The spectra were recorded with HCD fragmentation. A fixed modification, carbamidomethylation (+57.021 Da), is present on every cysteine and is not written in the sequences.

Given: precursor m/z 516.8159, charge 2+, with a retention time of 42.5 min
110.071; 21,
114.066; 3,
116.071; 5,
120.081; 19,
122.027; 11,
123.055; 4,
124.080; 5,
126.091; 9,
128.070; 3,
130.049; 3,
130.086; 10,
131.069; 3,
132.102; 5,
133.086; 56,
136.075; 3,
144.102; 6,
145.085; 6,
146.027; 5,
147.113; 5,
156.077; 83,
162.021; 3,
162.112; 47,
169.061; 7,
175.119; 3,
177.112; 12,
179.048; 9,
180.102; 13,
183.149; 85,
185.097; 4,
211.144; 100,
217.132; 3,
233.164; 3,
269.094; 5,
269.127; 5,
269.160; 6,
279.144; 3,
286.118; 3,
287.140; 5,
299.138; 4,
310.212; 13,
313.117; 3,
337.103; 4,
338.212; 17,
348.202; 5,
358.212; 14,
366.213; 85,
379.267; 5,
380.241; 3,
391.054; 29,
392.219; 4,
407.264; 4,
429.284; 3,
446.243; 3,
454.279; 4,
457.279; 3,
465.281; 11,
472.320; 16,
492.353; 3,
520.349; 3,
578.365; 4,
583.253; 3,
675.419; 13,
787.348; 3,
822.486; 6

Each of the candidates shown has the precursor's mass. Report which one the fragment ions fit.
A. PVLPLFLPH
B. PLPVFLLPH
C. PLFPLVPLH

C = PLFPLVPLH. Count the b and y ions that match: 5 for A, 5 for B and 10 for C.

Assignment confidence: 99%
Ion assignments:
110.071 immonium H
120.081 immonium F
156.077 y1
183.149 a2
211.144 b2
269.160 y2
310.212 internal-PLV
338.212 y6++
348.202 y3-H2O
358.212 b3
366.213 y3
407.264 internal-PLVP
457.279 internal-FPLV
465.281 y4
520.349 internal-PLVPL
578.365 y5
675.419 y6
822.486 y7